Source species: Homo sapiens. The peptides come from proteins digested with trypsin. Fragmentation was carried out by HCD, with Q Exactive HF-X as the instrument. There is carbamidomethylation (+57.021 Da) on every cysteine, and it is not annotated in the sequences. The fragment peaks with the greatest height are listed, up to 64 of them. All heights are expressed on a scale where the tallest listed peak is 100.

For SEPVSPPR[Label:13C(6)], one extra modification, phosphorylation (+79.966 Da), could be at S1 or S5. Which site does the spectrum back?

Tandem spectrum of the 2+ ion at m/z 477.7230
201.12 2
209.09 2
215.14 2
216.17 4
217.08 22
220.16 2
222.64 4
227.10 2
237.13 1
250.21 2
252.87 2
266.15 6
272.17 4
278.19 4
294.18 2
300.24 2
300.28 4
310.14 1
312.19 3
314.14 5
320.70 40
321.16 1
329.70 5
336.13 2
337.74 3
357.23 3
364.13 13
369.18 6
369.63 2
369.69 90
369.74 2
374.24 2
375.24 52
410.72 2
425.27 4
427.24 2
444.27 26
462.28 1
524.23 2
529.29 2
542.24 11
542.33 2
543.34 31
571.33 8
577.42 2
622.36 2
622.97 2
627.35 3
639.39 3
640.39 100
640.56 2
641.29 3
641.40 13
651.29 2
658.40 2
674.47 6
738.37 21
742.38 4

S5 fits b(2) at 217.08, y(6)++ at 369.69 and y(6) at 738.37; the alternative, S1, fails to. The modification resides on S5; written in full, SEPVS[Phospho]PPR[Label:13C(6)].

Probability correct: 99%
Peak identities: 209.09 is internal EP-H2O, 217.08 is b(2), 222.64 is y(4)-H3PO4++, 227.10 is internal EP, 272.17 is y(5)-H3PO4++, 278.19 is y(2), 314.14 is b(3), 320.70 is y(6)-H3PO4++, 321.16 is y(5)++, 357.23 is y(3)-H2O, 364.13 is internal PVS[Phospho], 369.69 is y(6)++, 375.24 is y(3), 444.27 is y(4)-H3PO4, 524.23 is y(4)-H2O, 542.24 is y(4), 543.34 is y(5)-H3PO4, 640.39 is y(6)-H3PO4, 738.37 is y(6)